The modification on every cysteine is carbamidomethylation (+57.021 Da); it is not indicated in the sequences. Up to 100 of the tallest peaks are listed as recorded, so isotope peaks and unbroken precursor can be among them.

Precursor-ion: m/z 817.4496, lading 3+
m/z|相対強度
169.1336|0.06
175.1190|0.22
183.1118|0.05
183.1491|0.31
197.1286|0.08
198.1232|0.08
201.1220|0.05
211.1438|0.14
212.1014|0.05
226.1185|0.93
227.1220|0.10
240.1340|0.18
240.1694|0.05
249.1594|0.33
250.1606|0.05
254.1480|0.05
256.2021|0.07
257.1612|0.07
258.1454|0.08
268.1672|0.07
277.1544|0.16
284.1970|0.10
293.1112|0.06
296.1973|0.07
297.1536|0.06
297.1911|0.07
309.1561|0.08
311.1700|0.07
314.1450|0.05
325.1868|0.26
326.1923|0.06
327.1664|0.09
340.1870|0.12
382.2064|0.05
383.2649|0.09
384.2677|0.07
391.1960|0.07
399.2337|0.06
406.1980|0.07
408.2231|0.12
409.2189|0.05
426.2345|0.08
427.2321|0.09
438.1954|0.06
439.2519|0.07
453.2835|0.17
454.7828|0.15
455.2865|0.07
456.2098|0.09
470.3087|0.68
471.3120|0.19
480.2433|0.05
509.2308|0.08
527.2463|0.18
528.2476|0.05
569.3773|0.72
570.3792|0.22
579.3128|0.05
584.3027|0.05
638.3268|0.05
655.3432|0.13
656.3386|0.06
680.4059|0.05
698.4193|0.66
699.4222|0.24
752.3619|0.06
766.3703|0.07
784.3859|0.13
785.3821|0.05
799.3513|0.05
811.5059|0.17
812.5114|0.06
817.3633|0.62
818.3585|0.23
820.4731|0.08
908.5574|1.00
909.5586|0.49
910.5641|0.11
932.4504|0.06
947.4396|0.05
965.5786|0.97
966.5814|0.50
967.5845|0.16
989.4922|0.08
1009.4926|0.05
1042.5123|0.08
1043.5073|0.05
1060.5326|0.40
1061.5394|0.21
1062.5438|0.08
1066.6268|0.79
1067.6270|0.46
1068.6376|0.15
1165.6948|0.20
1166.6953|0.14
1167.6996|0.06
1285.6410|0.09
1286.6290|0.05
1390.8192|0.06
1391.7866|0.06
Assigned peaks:
ion	m/z
VP-28 internal	169.1336
y1	175.1190
VT-18 internal	183.1118
PI-28 internal	183.1491
VP internal	197.1286
PQ-28 internal	198.1232
VT internal	201.1220
PI internal	211.1438
PQ internal	226.1185
PQ internal+i	227.1220
EK-18 internal	240.1340
a2	249.1594
a2+i	250.1606
y2-17	257.1612
EK internal	258.1454
GPI internal	268.1672
b2	277.1544
YE internal	293.1112
VPV internal	296.1973
APQ internal	297.1536
PQT-18 internal	309.1561
PQV internal	325.1868
PQV internal+i	326.1923
PQT internal	327.1664
PIE internal	340.1870
b3	406.1980
PQVT internal	426.2345
PIEV internal	439.2519
y4-17	453.2835
y8(2+)	454.7828
y8(2+)+i	455.2865
PQTE internal	456.2098
y4	470.3087
y4+i	471.3120
PQTEA internal	527.2463
PQTEA internal+i	528.2476
y5	569.3773
y5+i	570.3792
y6-18	680.4059
y6	698.4193
y6+i	699.4222
y7	811.5059
y7+i	812.5114
y8	908.5574
y8+i	909.5586
y8+2i	910.5641
y9	965.5786
y9+i	966.5814
y9+2i	967.5845
b8	989.4922
b9-18	1042.5123
b9-18+i	1043.5073
b9	1060.5326
b9+i	1061.5394
b9+2i	1062.5438
y10	1066.6268
y10+i	1067.6270
y10+2i	1068.6376
y11	1165.6948
y11+i	1166.6953
y11+2i	1167.6996
b11	1285.6410
Sequence: IYEKPQTEAPQVTGPIEVPVVR - confident
Error: +2.2 ppm | Bond coverage: 13 of 21 | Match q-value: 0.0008 | Termini: one end was not made by the enzyme

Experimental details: Digestion was done with trypsin. Tandem mass spectra were obtained by HCD.